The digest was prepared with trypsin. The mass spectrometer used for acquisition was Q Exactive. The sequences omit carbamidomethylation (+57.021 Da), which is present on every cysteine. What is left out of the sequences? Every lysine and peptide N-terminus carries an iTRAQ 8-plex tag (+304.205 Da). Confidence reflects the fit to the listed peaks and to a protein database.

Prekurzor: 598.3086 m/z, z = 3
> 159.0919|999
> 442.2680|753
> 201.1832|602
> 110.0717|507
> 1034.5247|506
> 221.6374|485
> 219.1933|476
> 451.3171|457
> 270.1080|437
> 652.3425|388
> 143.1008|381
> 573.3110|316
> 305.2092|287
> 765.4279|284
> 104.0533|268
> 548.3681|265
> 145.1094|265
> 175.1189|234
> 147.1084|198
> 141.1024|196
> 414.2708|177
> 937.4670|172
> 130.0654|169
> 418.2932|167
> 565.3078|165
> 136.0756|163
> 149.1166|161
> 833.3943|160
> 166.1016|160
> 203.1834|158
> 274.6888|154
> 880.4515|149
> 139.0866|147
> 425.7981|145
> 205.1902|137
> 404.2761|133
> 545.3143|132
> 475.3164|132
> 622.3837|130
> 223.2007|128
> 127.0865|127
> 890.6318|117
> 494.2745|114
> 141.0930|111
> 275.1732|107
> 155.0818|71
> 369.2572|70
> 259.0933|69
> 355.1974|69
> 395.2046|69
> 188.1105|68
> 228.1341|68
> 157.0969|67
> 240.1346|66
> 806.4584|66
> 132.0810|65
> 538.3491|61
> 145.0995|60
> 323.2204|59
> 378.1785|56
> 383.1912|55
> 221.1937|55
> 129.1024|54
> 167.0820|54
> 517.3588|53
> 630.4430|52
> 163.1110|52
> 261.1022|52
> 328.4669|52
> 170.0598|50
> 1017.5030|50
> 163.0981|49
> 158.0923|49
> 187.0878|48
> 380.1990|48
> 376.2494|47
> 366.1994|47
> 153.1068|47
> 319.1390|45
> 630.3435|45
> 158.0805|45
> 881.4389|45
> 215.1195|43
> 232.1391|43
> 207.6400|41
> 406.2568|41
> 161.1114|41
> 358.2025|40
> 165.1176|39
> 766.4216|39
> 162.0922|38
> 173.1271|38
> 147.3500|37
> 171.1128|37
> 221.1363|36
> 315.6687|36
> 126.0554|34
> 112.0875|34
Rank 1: HMWPGDLSAVYGR
Certainty: 99%
Close rivals: none in contention
Elemental formula: C74[13C]7H121N22[15N]O21S; Calculated monoisotopic mass: 1791.9033 Da; Precursor error: +0.4 ppm; Backbone bonds with an ion: 12 of 12; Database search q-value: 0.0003; Precursor neutral mass: 1791.904 Da; Residues whose order the peaks leave open: none
Assigned peaks:
- M immonium, 104.0533
- H immonium, 110.0717
- R-NH3 immonium, 112.0875
- internal PG-CO, 127.0865
- Y immonium, 136.0756
- internal PG, 155.0818
- y(1)-NH3+, 158.0923
- W immonium, 159.0919
- internal AV, 171.1128
- y(1)+, 175.1189
- b(1)++, 221.6374
- y(2)+, 232.1391
- internal PGD, 270.1080
- y(3)-NH3+, 378.1785
- b(3)++, 380.1990
- internal PGDL, 383.1912
- y(3)+, 395.2046
- a(1)+, 414.2708
- b(1)+, 442.2680
- y(4)+, 494.2745
- a(2)+, 545.3143
- y(5)+, 565.3078
- b(2)+, 573.3110
- y(6)+, 652.3425
- y(7)+, 765.4279
- y(8)+, 880.4515
- y(9)+, 937.4670
- y(10)-NH3+, 1017.5030
- y(10)+, 1034.5247